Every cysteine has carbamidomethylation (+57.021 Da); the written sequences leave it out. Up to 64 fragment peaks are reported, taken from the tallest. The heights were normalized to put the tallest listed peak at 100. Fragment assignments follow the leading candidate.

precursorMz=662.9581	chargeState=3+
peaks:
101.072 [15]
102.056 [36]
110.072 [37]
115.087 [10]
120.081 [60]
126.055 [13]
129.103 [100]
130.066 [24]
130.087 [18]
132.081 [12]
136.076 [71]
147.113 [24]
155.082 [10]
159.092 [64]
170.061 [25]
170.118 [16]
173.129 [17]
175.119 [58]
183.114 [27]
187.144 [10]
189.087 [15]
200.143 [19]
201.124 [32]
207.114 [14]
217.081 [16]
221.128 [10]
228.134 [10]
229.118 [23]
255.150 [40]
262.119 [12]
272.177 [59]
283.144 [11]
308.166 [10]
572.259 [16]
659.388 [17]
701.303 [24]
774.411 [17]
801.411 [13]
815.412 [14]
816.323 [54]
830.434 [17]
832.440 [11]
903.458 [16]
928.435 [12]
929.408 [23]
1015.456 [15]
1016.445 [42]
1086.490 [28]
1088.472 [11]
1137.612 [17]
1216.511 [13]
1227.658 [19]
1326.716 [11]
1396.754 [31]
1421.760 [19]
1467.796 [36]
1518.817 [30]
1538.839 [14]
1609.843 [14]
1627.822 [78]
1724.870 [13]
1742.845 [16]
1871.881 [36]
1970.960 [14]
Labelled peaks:
175.119  y1 +R
572.259  y4 +YN(-17.03)H
701.303  y5 +E
816.323  y6 +D
929.408  y7 +L
1016.445  y8 +S
1216.511  y10 +EA
272.177  a2
101.072  immonium Q
102.056  immonium E
110.072  immonium H
136.076  immonium Y
159.092  immonium W
Putative IDs:
- WLNDNQEASLDEYN(-17.03)HR (prob. 40%)
Neutral mass: 1985.852 Da

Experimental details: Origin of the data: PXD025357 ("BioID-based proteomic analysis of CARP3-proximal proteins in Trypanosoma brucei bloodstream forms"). The origin of the sample is Trypanosoma brucei. The sample: material: cells; time: bloodstream form. The protease used was trypsin. Which instrument? Q Exactive. Note that fragments of known charge are reported as if singly charged.